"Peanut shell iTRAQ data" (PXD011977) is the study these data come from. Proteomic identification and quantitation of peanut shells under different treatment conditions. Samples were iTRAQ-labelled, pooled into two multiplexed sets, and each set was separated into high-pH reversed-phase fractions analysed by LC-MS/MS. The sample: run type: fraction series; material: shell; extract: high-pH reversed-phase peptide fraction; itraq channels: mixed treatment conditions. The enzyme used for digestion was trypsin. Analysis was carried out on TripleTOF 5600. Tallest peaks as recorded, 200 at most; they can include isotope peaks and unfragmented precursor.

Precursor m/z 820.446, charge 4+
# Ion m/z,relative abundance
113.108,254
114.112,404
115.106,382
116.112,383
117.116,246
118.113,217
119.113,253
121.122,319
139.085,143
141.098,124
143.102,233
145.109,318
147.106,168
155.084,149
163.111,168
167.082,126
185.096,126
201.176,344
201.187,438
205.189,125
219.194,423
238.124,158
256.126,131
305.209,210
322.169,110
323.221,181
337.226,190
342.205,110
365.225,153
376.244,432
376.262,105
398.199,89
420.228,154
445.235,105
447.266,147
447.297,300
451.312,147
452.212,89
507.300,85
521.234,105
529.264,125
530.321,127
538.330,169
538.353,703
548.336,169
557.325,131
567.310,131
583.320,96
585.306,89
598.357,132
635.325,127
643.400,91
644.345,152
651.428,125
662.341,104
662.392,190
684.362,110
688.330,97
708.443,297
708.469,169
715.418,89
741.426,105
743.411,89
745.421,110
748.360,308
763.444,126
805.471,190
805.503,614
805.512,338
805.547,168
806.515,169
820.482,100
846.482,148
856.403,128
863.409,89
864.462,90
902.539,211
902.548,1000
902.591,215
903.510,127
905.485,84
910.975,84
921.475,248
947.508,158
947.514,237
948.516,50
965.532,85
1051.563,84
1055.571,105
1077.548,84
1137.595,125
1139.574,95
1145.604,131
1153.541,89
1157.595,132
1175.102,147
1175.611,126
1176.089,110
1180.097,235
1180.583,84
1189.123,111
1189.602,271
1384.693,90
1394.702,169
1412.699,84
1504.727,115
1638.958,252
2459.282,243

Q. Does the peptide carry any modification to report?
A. Yes - an iTRAQ 8-plex tag on the N-terminus and an iTRAQ 8-plex tag on K27.

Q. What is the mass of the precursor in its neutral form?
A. Multiplying (m/z − 1.00728) by 4 gives a neutral mass of 3277.755 Da.

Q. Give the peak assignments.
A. 451.312 is y1 +K(itraq8) | 538.353 is y2 +S | 651.428 is y3 +I | 708.443 is y4 +G | 805.512 is y5 +P | 902.548 is y6 +P | 376.244 is b1 +(itraq8)-A | 548.336 is b3 +AT | 662.392 is b4 +N | 864.462 is b6 +TT | 965.532 is b7 +T | 910.975 is b15²⁺ | 1051.563 is b18²⁺ +PPS | 1145.604 is b20²⁺ +TS | 1189.123 is b21²⁺ +S | 530.321 is b3-H2O | 745.421 is b5-H2O | 947.508 is b7-H2O | 1180.097 is b21-H2O²⁺ | 1180.583 is b21-NH3²⁺ | 113.108 is reporter | 114.112 is reporter | 115.106 is reporter | 116.112 is reporter | 117.116 is reporter | 118.113 is reporter | 119.113 is reporter | 121.122 is reporter | 806.515 is y5+i | 948.516 is b7-H2O+i

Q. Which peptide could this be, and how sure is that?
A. (itraq8)-AATNTTTPASYPRPSPPSTSSPPGISK(itraq8)
Posterior probability: 99%